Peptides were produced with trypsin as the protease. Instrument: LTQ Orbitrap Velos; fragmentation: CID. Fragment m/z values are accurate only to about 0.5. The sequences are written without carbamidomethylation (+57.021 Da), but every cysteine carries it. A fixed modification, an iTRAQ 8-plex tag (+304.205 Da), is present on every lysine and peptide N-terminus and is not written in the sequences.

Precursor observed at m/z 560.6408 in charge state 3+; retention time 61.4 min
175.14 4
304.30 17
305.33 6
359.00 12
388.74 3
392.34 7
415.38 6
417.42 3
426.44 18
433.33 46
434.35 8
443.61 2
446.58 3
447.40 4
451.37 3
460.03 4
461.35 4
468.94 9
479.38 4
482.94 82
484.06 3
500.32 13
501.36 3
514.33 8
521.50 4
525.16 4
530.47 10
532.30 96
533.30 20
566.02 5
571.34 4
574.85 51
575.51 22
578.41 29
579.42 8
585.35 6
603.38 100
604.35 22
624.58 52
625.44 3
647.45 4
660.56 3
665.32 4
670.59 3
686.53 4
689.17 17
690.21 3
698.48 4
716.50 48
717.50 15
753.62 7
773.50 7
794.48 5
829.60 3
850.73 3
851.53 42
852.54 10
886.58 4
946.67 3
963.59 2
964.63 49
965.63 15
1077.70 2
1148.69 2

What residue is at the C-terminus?
Arginine, i.e. R.

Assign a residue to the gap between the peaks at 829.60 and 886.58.
The gap is 56.98, which matches glycine (G), residue mass 57.02.

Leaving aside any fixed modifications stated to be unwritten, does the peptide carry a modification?
No.

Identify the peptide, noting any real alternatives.
SSVSEGILAVEER (very high)

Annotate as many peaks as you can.
175.14	y1
304.30	y2
433.33	y3
532.30	y4
603.38	y5
716.50	y6
359.00	y6²⁺
829.60	y7
886.58	y8
392.34	b1
479.38	b2
578.41	b3
665.32	b4
794.48	b5
851.53	b6
426.44	b6²⁺
964.63	b7
482.94	b7²⁺
1077.70	b8
1148.69	b9
574.85	b9²⁺
624.58	b10²⁺
689.17	b11²⁺
753.62	b12²⁺
514.33	y4-H2O
585.35	y5-H2O
698.48	y6-H2O
461.35	b2-H2O
647.45	b4-H2O
417.42	b6-H2O²⁺
946.67	b7-H2O
530.47	b8-H2O²⁺
566.02	b9-H2O²⁺
451.37	a2
434.35	y3+i
533.30	y4+i
579.42	b3+i
604.35	y5+i
717.50	y6+i
852.54	b6+i
965.63	b7+i